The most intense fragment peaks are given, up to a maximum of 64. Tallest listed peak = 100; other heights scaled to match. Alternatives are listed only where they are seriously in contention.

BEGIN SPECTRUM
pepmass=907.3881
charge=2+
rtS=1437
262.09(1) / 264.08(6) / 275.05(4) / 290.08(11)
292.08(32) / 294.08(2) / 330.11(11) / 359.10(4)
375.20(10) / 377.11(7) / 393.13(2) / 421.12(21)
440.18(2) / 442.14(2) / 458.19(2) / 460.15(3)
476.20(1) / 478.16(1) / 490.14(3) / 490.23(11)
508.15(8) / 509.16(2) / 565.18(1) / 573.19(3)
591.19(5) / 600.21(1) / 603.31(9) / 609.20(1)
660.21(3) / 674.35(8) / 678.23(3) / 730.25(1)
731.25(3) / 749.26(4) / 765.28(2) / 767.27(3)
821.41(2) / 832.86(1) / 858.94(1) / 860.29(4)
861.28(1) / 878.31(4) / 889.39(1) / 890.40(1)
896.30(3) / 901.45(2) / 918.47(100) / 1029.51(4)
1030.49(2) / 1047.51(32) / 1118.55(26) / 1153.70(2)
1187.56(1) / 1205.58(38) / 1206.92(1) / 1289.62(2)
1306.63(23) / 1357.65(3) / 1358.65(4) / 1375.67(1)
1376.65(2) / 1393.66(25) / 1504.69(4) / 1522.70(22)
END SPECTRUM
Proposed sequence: MC(cam)ESTSAEPFALDEAR (confidence 0.99)
Mods: carbamidomethylation on C2; Chemical formula: C74H116N20O29S2; Calculated mass: 1812.7659 Da; Error: -2.3 ppm; Share of listed intensity explained: 86%; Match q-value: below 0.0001; From protein: Polyketide synthase (MXAN_4528, Q1D3S7); Taxon: Myxococcus xanthus; Measured neutral mass: 1812.762 Da
Fragment assignments: 262.09: int C(cam)E-CO; 264.08: a2; 290.08: int C(cam)E; 292.08: b2; 359.10: int C(cam)ES-H2O; 375.20: y3; 377.11: int C(cam)ES; 393.13: a3; 421.12: b3; 478.16: int C(cam)EST; 490.14: b4-H2O; 490.23: y4; 508.15: b4; 591.19: b5-H2O; 603.31: y5; 609.20: b5; 674.35: y6; 678.23: b6-H2O; 749.26: b7-H2O; 767.27: b7; 821.41: y7; 832.86: y15-H2O++; 878.31: b8-H2O; 896.30: b8; 918.47: y8; 1029.51: y9-H2O; 1030.49: y9-NH3; 1047.51: y9; 1118.55: y10; 1187.56: y11-H2O; 1205.58: y11; 1306.63: y12; 1393.66: y13; 1504.69: y14-H2O; 1522.70: y14

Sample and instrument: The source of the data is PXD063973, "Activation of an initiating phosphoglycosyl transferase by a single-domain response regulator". Taxon: Myxococcus xanthus DK 1622. Conditions of this sample: strain: DK1622 background; material: cells. Cleavage enzyme: trypsin. Instrument: Orbitrap Exploris 480 (fragmentation by HCD).